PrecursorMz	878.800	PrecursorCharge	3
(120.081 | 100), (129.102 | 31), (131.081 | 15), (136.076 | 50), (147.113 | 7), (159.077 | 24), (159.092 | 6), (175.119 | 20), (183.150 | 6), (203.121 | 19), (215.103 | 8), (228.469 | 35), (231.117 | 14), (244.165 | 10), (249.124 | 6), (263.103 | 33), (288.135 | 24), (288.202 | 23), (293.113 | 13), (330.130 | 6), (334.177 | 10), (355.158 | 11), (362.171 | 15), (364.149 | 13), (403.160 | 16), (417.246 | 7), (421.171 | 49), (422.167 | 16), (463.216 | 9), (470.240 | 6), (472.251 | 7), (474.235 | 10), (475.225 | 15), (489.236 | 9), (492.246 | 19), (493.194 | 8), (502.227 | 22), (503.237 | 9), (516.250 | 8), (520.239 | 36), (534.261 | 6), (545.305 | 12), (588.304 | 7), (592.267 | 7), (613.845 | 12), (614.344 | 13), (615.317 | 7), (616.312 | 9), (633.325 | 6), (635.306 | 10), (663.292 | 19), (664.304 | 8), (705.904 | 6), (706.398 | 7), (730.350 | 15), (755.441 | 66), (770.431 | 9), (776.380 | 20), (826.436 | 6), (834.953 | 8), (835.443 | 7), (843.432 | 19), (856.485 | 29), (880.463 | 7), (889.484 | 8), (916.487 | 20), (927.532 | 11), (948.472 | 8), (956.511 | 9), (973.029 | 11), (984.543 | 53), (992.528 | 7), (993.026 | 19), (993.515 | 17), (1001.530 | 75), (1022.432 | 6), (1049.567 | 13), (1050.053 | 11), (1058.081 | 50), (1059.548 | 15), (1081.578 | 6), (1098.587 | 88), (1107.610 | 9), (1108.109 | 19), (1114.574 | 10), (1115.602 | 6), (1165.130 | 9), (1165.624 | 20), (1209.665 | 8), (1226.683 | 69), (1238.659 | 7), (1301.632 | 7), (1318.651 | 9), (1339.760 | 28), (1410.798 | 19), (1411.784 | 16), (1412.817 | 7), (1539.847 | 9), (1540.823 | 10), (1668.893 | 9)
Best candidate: GTFDVIGLYEEAIKNGATPIQELR (confident)
Precursor neutral mass: 2633.378 Da | Residues the ladder does not order: G1-T2, P19-I20
Ions assigned: 120.081 -> imm F, 131.081 -> a2, 136.076 -> imm Y, 159.077 -> b2, 175.119 -> y1, 215.103 -> int. DV, 249.124 -> int. TF, 263.103 -> int. FD, 288.135 -> b3-H2O, 288.202 -> y2, 293.113 -> int. YE, 330.130 -> int. EEA, 334.177 -> int. GLY, 362.171 -> int. FDV, 364.149 -> int. TFD, 403.160 -> b4-H2O, 417.246 -> y3, 421.171 -> b4, 463.216 -> int. TFDV, 492.246 -> a5, 493.194 -> int. YEEA, 502.227 -> b5-H2O, 520.239 -> b5, 545.305 -> y4, 613.845 -> y11^2+, 614.344 -> y11^2+ 13C, 615.317 -> b6-H2O, 633.325 -> b6, 705.904 -> y13^2+, 755.441 -> y6, 770.431 -> y14^2+, 826.436 -> y15-NH3^2+, 834.953 -> y15^2+, 856.485 -> y7, 916.487 -> y16^2+, 927.532 -> y8, 948.472 -> b9-H2O, 973.029 -> y17^2+, 984.543 -> y9, 992.528 -> y18-H2O^2+, 993.026 -> y18-NH3^2+, 1001.530 -> y18^2+, 1049.567 -> y19-NH3^2+, 1058.081 -> y19^2+, 1081.578 -> y10-NH3, 1098.587 -> y10, 1107.610 -> y20^2+, 1108.109 -> y20^2+ 13C, 1165.130 -> y21^2+, 1165.624 -> y21^2+ 13C, 1209.665 -> y11-NH3, 1226.683 -> y11, 1238.659 -> y22^2+, 1339.760 -> y12, 1410.798 -> y13, 1539.847 -> y14, 1668.893 -> y15

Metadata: Source organism: Homo sapiens. Conditions of this sample: strain: HEK-293T; material: nuclear extract; extract: mNeonGreen-Trap immunoprecipitation. Digestion was done with trypsin. Instrument used: Orbitrap Exploris 480. Fragmentation used: HCD.